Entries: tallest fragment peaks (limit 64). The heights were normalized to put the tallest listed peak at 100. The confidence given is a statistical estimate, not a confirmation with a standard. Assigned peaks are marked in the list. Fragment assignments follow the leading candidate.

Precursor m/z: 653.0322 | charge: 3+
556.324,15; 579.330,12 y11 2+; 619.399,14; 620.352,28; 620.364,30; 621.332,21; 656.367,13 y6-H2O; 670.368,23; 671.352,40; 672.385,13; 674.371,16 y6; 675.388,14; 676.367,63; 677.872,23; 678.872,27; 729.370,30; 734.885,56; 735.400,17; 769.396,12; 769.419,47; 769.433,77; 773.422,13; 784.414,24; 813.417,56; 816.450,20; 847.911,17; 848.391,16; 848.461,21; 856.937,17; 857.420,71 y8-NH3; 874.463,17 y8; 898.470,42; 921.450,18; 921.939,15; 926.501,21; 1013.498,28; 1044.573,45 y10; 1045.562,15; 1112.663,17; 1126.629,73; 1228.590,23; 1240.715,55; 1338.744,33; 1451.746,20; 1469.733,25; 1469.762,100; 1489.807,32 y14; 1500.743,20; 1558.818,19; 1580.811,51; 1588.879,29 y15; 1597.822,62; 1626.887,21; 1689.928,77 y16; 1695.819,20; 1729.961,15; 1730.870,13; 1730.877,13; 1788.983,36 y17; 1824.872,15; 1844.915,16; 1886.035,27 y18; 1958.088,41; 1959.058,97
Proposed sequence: APVTVANFIGLAEGKIDNK [99%]
PTMs: none | Chemical formula: C88H145N23O27 | Calculated mass: 1956.0680 Da | Mass error: +3.4 ppm | Explained intensity: 19% | Backbone bonds with an ion: 9 of 18 | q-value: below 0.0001 | Residues whose order the peaks leave open: A6-F8, G10-L11, A12-E13, G14-K19

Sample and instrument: The sample was sourced from Chryseobacterium nematophagum. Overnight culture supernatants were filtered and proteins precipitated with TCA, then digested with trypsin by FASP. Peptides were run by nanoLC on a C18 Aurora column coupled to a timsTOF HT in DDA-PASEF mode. Conditions of this sample: material: culture supernatant (secreted proteins); time: overnight culture; extract: TCA precipitation. The protein sample was treated with trypsin for digestion. Instrument | timsTOF HT.